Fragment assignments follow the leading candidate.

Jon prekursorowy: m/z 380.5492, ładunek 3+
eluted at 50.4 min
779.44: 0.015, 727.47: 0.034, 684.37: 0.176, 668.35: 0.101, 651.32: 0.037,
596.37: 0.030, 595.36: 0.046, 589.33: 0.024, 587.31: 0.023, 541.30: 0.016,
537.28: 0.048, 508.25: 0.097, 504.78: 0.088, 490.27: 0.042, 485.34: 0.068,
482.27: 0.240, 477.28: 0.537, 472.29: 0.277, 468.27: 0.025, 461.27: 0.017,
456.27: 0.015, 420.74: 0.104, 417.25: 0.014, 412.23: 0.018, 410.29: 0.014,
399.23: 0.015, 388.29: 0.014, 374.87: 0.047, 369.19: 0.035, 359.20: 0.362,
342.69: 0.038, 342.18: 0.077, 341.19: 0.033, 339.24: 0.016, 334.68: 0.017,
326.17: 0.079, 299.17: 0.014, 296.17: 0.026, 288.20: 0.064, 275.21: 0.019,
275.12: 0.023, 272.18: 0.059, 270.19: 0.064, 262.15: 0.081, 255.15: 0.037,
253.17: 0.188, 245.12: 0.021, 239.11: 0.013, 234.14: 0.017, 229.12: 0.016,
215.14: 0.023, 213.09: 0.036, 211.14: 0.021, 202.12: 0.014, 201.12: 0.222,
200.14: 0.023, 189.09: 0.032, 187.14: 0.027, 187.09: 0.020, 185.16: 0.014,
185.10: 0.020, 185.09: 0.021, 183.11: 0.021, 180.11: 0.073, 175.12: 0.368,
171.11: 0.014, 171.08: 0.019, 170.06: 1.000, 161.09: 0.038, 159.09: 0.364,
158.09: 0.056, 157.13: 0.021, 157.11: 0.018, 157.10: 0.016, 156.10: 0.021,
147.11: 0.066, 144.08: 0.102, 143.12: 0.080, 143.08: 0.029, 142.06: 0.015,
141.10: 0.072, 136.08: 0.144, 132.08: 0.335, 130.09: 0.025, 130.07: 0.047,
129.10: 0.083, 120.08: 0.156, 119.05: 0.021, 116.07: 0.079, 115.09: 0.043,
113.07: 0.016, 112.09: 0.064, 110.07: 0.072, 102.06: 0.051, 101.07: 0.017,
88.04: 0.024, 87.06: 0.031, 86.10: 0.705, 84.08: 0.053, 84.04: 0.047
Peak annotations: 175.12: y1 | 262.15: y2 | 359.20: y3 | 180.11: y3(2+) | 472.29: y4 | 587.31: y5 | 684.37: y6 | 342.69: y6(2+) | 420.74: y7(2+) | 477.28: y8(2+) | 456.27: b3 | 668.35: b5 | 334.68: b5(2+) | 157.11: y1-H2O | 158.09: y1-NH3 | 245.12: y2-NH3 | 341.19: y3-H2O | 342.18: y3-NH3 | 412.23: y7-NH3(2+) | 468.27: y8-H2O(2+) | 651.32: b5-NH3 | 326.17: b5-NH3(2+) | 272.18: a2 | 374.87: precursor-NH3(3+) | 157.10: internal-PS-CO | 185.09: internal-PS | 201.12: internal-DL-CO | 211.14: internal-LP | 213.09: internal-PD | 229.12: internal-DL | 270.19: internal-IR | 369.19: internal-RPD | 482.27: internal-IRPD | 86.10: imm. L/I | 88.04: imm. D | 112.09: imm. R-NH3 | 159.09: imm. W
Potential peptides:
- WIRPDLPSR	99%
Modified residues: none; Calculated monoisotopic mass: 1138.6247 Da; Explained intensity: 53%; Bonds covered: 8 of 8; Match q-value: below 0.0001; Residues the ladder does not order: none

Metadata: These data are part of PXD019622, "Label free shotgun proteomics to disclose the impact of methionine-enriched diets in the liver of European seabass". The origin of the sample is Dicentrarchus labrax. Conditions of this sample: material: liver; time: 85 days of feeding. The protein sample was treated with trypsin for digestion. Tandem mass spectra were obtained on Q Exactive.